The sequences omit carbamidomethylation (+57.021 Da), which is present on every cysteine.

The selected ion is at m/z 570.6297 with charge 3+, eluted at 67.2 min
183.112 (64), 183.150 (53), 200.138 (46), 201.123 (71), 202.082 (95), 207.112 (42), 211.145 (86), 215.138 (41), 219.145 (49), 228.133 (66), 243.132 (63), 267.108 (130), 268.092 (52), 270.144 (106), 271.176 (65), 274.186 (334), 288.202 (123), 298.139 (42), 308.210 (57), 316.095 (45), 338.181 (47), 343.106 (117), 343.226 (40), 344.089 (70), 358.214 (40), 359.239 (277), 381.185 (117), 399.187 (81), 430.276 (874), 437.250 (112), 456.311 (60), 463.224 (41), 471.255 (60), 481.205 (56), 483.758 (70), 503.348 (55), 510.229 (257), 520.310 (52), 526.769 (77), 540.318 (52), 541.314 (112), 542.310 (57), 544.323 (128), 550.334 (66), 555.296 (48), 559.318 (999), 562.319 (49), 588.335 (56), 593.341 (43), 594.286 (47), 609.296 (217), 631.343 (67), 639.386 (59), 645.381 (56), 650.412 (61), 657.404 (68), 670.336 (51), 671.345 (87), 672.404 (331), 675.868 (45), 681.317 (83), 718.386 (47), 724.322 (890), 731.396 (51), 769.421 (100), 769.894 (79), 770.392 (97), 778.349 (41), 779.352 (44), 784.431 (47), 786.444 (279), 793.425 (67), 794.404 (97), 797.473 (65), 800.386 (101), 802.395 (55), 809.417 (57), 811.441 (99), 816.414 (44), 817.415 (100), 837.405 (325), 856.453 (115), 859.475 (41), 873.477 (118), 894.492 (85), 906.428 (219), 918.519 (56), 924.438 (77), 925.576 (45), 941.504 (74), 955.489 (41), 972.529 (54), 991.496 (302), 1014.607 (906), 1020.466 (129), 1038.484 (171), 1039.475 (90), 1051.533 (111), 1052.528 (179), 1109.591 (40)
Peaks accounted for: 288.202 y2, 359.239 y3, 430.276 y4, 559.318 y5, 672.404 y6, 786.444 y7, 873.477 y8, 381.185 b3, 510.229 b4, 609.296 b5, 724.322 b6, 837.405 b7, 924.438 b8, 1038.484 b9, 271.176 y2-NH3, 541.314 y5-H2O, 769.421 y7-NH3, 856.453 y8-NH3, 906.428 b8-H2O, 1020.466 b9-H2O, 809.417 a7, 183.112 internal-IS-H2O, 200.138 internal-NL-CO, 201.123 internal-IS, 202.082 internal-SN, 215.138 internal-LE-CO, 228.133 internal-NL, 243.132 internal-LE, 267.108 internal-HE, 481.205 internal-HEVD
Putative peptide: (carb)-SIHEVDISNLEAALR
Confidence: 0.99
Modifications: carbamylation on the N-terminus
Elemental formula: C72H120N22O26
Bonds covered: 11 of 14
Protein's organism: Homo sapiens
Precursor neutral mass: 1708.867 Da
Order taken from the database: S1-H3, L14-R15

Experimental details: Species of origin: Homo sapiens. Recorded for this sample: strain: BT-474; material: cultured breast cancer cells; extract: full proteome, hydrophilic strong anion exchange fractionation; fraction: 14. The peptides result from digestion with trypsin. MS/MS fragmentation: HCD.